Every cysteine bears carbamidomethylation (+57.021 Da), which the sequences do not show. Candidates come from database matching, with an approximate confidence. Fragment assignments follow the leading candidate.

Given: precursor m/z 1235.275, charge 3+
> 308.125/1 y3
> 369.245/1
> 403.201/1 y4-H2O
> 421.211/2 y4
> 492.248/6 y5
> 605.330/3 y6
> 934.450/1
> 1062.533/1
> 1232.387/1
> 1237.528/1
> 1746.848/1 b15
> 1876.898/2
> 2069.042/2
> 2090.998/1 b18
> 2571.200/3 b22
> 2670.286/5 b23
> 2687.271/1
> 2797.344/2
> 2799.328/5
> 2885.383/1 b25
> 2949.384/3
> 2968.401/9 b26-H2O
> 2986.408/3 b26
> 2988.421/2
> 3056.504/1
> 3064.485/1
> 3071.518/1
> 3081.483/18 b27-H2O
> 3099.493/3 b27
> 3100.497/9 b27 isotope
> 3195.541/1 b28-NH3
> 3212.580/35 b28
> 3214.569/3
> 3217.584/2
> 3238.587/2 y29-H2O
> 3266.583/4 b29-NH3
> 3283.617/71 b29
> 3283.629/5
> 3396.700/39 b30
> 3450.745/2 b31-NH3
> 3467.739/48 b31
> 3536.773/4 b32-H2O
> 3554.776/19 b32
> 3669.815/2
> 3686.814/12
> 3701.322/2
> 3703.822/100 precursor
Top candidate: YGVKPHDIFEANDLFENTNHTQVQSTLLALASM (90%)
Mods: none; Elemental formula: C164H251N43O53S; Protein match: Calponin-1 (CNN1, P51911); Position in protein: 98-130; Precursor neutral mass: 3702.803 Da; Stretches of unproven order: Y1-F15, E16-T18, N19-Q22, Q24-S25

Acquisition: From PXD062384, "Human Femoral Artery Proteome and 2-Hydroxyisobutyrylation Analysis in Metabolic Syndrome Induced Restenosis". The sample comes from Homo sapiens. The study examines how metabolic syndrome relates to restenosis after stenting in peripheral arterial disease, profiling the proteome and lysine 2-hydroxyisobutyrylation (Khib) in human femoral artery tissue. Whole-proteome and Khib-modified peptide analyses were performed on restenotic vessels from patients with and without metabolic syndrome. Protein cleavage by trypsin. Measured on timsTOF Pro. Fragment peaks have been charge-reduced to 1+ wherever their charge could be determined.